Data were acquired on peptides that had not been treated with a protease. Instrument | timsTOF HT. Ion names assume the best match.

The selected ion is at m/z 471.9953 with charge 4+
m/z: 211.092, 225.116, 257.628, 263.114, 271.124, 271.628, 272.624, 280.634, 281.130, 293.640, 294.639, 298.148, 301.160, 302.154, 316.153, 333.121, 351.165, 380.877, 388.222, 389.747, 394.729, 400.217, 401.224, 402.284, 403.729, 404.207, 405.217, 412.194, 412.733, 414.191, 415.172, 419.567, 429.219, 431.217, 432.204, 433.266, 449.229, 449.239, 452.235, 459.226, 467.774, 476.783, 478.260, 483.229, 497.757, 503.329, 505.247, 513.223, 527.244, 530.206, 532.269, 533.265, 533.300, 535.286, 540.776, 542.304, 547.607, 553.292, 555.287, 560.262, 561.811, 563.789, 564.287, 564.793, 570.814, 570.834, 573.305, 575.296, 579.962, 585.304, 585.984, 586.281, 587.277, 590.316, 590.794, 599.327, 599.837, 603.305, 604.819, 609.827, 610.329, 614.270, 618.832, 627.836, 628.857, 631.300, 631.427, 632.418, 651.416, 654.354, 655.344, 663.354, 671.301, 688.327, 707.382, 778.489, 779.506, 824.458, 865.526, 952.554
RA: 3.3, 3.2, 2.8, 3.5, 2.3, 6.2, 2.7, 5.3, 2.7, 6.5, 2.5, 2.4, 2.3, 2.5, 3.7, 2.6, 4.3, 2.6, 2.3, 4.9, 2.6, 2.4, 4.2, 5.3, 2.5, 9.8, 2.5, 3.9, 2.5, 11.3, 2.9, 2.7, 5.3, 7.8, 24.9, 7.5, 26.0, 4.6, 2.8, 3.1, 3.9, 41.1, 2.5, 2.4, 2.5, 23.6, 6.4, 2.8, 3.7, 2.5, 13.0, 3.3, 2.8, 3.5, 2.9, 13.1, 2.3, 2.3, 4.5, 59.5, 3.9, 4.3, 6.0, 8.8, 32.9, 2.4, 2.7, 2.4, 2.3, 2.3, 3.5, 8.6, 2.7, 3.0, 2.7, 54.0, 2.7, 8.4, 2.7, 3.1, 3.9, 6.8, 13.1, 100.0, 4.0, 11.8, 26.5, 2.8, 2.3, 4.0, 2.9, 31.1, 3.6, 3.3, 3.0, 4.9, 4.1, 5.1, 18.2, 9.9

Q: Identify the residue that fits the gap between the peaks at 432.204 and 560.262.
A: They sit 128.058 apart, and that matches glutamine (Q) (residue mass 128.059).

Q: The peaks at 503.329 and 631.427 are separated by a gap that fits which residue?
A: The gap comes to 128.098. The residue that fits is lysine (K), residue mass 128.095.

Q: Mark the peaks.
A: 402.284 y3; 503.329 y4; 631.427 y5; 778.489 y6; 389.747 y6^2; 865.526 y7; 433.266 y7^2; 952.554 y8; 476.783 y8^2; 542.304 y9^2; 570.814 y10^2; 380.877 y10^3; 599.327 y11^2; 627.836 y12^2; 663.354 y13^2; 585.304 y17^3; 432.204 b4; 560.262 b5; 280.634 b5^2; 631.300 b6; 316.153 b6^2; 688.327 b7; 467.774 y8-18^2; 533.300 y9-18^2; 561.811 y10-18^2; 590.316 y11-18^2; 618.832 y12-18^2; 654.354 y13-18^2; 271.124 b2-17; 414.191 b4-18; 415.172 b4-17; 271.628 b5-18^2; 614.270 b6-17; 671.301 b7-17; 404.207 a4; 532.269 a5; 603.305 a6; 301.160 int(RGS); 333.121 int(GGMS); 429.219 int(RGSQ)

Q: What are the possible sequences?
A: MRGSQAGGGMSSFKTRVK [99%]

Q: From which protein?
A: Seminal vesicle secretory protein 5 (Svs5, P30933), residues 100 to 117.

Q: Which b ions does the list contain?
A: b4, b5, b6 and b7.

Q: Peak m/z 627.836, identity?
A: The ion y12^2 gives the peak at m/z 627.836; it corresponds to the last 12 residues (GGGMSSFKTRVK), charge 2+.